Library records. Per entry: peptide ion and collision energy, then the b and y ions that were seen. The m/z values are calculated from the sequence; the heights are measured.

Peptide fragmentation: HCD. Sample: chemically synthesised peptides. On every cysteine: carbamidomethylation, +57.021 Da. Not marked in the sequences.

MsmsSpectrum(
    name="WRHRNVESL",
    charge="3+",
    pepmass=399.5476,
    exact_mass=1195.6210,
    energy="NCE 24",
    masses=[132.102, 219.134, 343.188, 375.699, 425.233, 489.754, 505.778, 533.271],
    heights=[25, 20, 1, 4, 8, 90, 2, 100],
    label=["y1", "y2", "b2", "b5(2+)", "b6(2+)", "b7(2+)", "y8(2+)", "b8(2+)"]
)

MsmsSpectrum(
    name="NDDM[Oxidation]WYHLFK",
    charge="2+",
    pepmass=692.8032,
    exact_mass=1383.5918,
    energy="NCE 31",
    masses=[147.113, 230.077, 294.181, 345.104, 407.265, 492.139, 544.324, 635.782, 707.388, 893.467, 978.341, 1040.502],
    heights=[100, 51, 95, 41, 36, 16, 63, 20, 63, 56, 17, 14],
    label=["y1", "b2", "y2", "b3", "y3", "b4", "y4", "y9(2+)", "y5", "y6", "b7", "y7"]
)

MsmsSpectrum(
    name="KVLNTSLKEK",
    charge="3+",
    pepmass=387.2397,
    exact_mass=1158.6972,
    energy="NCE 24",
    masses=[147.113, 259.171, 276.155, 404.250, 410.232, 455.298, 466.774, 507.303, 516.308, 517.334, 556.345, 604.366, 643.377, 705.414, 819.457],
    heights=[74, 8, 13, 25, 15, 8, 76, 29, 100, 43, 13, 39, 9, 22, 24],
    label=["y1", "y4(2+)", "y2", "y3", "y7(2+)", "b4", "y8(2+)", "b9(2+)", "y9(2+)", "y4", "b5", "y5", "b6", "y6", "y7"]
)

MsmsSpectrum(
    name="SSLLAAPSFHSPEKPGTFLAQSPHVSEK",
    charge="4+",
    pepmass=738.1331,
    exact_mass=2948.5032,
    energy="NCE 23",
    masses=[147.113, 175.071, 276.155, 288.155, 348.687, 363.187, 392.203, 401.239, 462.256, 472.277, 491.751, 499.928, 543.314, 548.293, 599.315, 621.828, 647.002, 672.351, 692.688, 696.367, 726.878, 741.711, 749.388, 770.722, 775.404, 783.400, 784.406, 803.073, 813.436, 826.752, 830.092, 850.431, 863.115, 888.126, 911.458, 925.820, 926.484, 927.973, 970.000, 982.495, 984.515, 1038.529, 1095.579, 1155.579, 1204.106],
    heights=[2, 10, 1, 38, 2, 4, 1, 22, 1, 12, 1, 1, 8, 1, 1, 1, 1, 1, 2, 7, 1, 1, 7, 1, 1, 5, 6, 70, 2, 54, 1, 100, 1, 55, 4, 12, 16, 2, 3, 4, 1, 2, 1, 1, 1],
    label=["y1", "b2", "y2", "b3", "y6(2+)", "y3", "y7(2+)", "b4", "y4", "b5", "y9(2+)", "y14(3+)", "b6", "y10(2+)", "y5", "y11(2+)", "y18(3+)", "y12(2+)", "y19(3+)", "y6", "b14(2+)", "y20(3+)", "y14(2+)", "y21(3+)", "b15(2+)", "y7", "b23(3+)", "y22(3+)", "y15(2+)", "y23(3+)", "b24(3+)", "y24(3+)", "b25(3+)", "y25(3+)", "y8", "y26(3+)", "y17(2+)", "b18(2+)", "y18(2+)", "y9", "b19(2+)", "y19(2+)", "y10", "y21(2+)", "y22(2+)"]
)

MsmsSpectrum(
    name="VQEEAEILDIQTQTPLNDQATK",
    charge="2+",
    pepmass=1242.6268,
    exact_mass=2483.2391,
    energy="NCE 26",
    masses=[147.113, 228.134, 248.160, 319.198, 357.177, 447.256, 486.219, 557.257, 562.283, 676.326, 686.299, 789.410, 799.383, 886.463, 912.467, 987.511, 1027.494, 1115.569, 1129.063, 1140.578, 1216.617, 1268.637, 1344.675, 1369.685, 1457.759, 1497.743, 1572.786, 1598.791, 1685.870, 1798.954, 1927.997, 1999.034],
    heights=[2, 8, 7, 8, 7, 9, 10, 10, 9, 12, 34, 2, 52, 100, 24, 55, 37, 19, 1, 27, 52, 7, 54, 6, 27, 5, 48, 7, 39, 13, 6, 4],
    label=["y1", "b2", "y2", "y3", "b3", "y4", "b4", "b5", "y5", "y6", "b6", "y7", "b7", "y8", "b8", "y9", "b9", "y10", "y20(2+)", "b10", "y11", "b11", "y12", "b12", "y13", "b13", "y14", "b14", "y15", "y16", "y17", "y18"]
)

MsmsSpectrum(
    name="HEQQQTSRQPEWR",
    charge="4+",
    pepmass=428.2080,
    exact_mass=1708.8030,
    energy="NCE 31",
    masses=[175.119, 262.117, 267.109, 294.150, 361.198, 395.167, 436.230, 479.746, 490.241, 523.226, 530.270, 587.294, 594.299, 715.352],
    heights=[27, 8, 41, 11, 74, 23, 8, 54, 9, 25, 100, 20, 25, 7],
    label=["y1", "b4(2+)", "b2", "y4(2+)", "y2", "b3", "y6(2+)", "y7(2+)", "y3", "b4", "y8(2+)", "y4", "y9(2+)", "y5"]
)

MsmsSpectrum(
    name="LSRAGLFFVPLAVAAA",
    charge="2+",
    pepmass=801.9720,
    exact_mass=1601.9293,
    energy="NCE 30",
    masses=[161.092, 232.129, 331.198, 357.224, 402.235, 446.756, 485.283, 496.290, 544.816, 598.367, 601.358, 612.372, 636.877, 686.411, 711.440, 721.930, 745.430, 745.436, 892.504, 991.572, 1088.625, 1201.709, 1272.746, 1371.815, 1442.852],
    heights=[11, 8, 4, 1, 1, 4, 1, 16, 24, 4, 19, 12, 50, 11, 1, 4, 5, 5, 20, 100, 1, 10, 27, 11, 4],
    label=["y2", "y3", "y4", "b3", "y5", "b8(2+)", "b5", "b9(2+)", "b10(2+)", "b6", "b11(2+)", "y7", "b12(2+)", "b13(2+)", "y8", "b14(2+)", "y15(2+)", "b7", "b8", "b9", "b10", "b11", "b12", "b13", "b14"]
)

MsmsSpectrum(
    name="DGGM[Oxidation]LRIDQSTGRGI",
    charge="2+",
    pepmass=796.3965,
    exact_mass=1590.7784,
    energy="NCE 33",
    masses=[189.123, 230.077, 345.224, 377.113, 402.246, 503.294, 551.802, 590.326, 608.344, 646.298, 702.338, 718.384, 730.849, 738.883, 759.382, 833.411, 874.409, 946.495, 1002.467, 1089.499, 1190.547, 1247.568],
    heights=[5, 7, 2, 6, 6, 6, 5, 8, 13, 3, 16, 95, 6, 100, 5, 20, 29, 16, 4, 2, 2, 2],
    label=["y2", "b3", "y3", "b4", "y4", "y5", "y10(2+)", "y6", "y11(2+)", "b6", "b13(2+)", "y7", "b14(2+)", "y14(2+)", "b7", "y8", "b8", "y9", "b9", "b10", "b11", "b12"]
)